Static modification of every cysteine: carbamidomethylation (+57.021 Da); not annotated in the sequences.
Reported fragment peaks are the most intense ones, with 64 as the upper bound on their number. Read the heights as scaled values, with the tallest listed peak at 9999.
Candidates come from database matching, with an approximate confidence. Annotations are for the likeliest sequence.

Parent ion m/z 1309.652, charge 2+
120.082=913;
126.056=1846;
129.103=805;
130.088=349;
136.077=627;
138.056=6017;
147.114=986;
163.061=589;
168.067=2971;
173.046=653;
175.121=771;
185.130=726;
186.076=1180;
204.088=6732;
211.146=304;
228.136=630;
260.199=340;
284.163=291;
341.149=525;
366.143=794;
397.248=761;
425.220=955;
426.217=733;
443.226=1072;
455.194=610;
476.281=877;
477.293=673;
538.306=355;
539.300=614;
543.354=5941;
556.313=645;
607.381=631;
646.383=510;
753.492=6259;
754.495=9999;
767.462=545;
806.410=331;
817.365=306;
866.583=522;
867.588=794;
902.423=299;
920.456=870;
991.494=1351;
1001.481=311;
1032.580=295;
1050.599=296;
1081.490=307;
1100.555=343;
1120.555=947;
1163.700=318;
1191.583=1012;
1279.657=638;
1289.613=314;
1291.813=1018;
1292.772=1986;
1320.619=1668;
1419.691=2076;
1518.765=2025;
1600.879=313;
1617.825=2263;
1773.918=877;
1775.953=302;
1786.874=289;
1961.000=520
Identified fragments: 147.114: y1; 260.199: y2; 476.281: y4; 646.383: y6; 806.410: y7; 920.456: y8; 991.494: y9; 1191.583: y11; 1320.619: y12; 1419.691: y13; 1518.765: y14; 1617.825: y15; 1773.918: y17; 185.130: b2; 1001.481: b10; 1100.555: b11; 129.103: y1-H2O; 130.088: y1-NH3
Peptide call: IAVNCTGEGVVVVEAEANCGIDTIK
Posterior probability: 99%
Modified residues: only the fixed ones; Monoisotopic mass: 2617.2728 Da; Share of listed intensity explained: 22%; Backbone bonds with an ion: 14 of 24; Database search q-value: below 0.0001; Neutral mass: 2617.289 Da

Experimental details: The origin of the sample is Arabidopsis thaliana. Recorded for this sample: strain: Col-0; genotype: wild type; material: seedlings (cotyledons); treatment: lincomycin; time: 6 days after sowing; extract: soluble protein fraction. Digestion protease: trypsin. The mass spectrometer used for acquisition was Q Exactive.